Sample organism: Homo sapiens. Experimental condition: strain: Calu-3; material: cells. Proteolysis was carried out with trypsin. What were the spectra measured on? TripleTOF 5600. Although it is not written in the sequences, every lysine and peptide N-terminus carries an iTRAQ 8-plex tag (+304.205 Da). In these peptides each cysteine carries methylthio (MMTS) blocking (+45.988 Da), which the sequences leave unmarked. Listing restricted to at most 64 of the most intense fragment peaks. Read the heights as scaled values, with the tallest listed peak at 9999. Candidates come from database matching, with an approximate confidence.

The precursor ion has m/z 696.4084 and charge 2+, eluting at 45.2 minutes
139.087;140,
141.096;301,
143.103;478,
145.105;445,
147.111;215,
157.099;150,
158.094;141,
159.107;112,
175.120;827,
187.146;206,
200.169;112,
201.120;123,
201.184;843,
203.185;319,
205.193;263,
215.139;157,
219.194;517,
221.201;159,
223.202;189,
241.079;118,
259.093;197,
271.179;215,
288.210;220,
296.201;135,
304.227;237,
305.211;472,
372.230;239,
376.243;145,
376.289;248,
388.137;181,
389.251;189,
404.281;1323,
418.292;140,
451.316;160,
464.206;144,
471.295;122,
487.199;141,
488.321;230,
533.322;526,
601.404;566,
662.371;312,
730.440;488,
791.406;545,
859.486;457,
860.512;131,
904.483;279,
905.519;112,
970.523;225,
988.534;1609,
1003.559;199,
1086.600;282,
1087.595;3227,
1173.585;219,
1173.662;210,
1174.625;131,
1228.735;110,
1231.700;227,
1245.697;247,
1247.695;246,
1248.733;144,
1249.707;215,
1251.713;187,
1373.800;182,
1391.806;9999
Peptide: VEEEIVTLR [0.99]
Calculated monoisotopic mass: 1390.7974 Da; Matched intensity: 62%; Bond coverage: 7 of 8; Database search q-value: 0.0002; Neutral mass: 1390.802 Da
Fragment ions: y1+ = 175.120, y3+ = 389.251, y4+ = 488.321, y5+ = 601.404, y6+ = 730.440, y7+ = 859.486, y8+ = 988.534, b1+ = 404.281, b2+ = 533.322, b3+ = 662.371, b4+ = 791.406, b5+ = 904.483, b6+ = 1003.559, y1-NH3+ = 158.094, y2-NH3+ = 271.179, y3-NH3+ = 372.230, y4-NH3+ = 471.295, y8-H2O+ = 970.523, b7-H2O+ = 1086.600, a1+ = 376.289, parent+ = 1391.806, EEE internal = 388.137, whole tag = 305.211